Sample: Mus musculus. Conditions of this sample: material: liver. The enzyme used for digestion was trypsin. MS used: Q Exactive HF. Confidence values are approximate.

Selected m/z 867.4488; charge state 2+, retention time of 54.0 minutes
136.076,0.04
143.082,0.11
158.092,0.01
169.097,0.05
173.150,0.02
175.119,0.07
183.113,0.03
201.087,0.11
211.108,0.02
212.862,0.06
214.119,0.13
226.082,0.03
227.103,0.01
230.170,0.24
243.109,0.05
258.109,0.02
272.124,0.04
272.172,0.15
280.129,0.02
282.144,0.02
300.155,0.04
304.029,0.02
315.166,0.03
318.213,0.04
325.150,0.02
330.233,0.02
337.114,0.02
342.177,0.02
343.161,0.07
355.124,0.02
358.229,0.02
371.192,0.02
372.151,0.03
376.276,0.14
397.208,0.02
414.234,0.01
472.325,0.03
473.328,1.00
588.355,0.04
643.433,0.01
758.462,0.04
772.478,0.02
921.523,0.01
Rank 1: AAAEVNQEYGLDPK[TMT6plex]
Certainty: confident, 99%
Modifications: a TMT 6/10/11-plex tag on K14; Calculated monoisotopic mass: 1732.8835 Da; Matched intensity: 76%; Bonds covered: 8 of 13; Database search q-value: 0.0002; Protein match: Fumarate hydratase, mitochondrial (Fh, P97807); Location: 99-112; Taxon: Mus musculus
Peak annotations: 473.328 is y2; 230.170 is cleaved tag; 376.276 is y1; 214.119 is b3; 201.087 is int. AE; 143.082 is b2; 343.161 is b4; 243.109 is int. NQ; 758.462 is y5; 272.124 is int. AAE; 136.076 is imm. Y; 300.155 is int. AEV; 588.355 is y3; 372.151 is int. NQE; 315.166 is a4; 325.150 is b4-H2O; 258.109 is int. QE; 371.192 is int. AAEV; 342.177 is int. VNQ; 282.144 is int. AEV-H2O; 921.523 is y6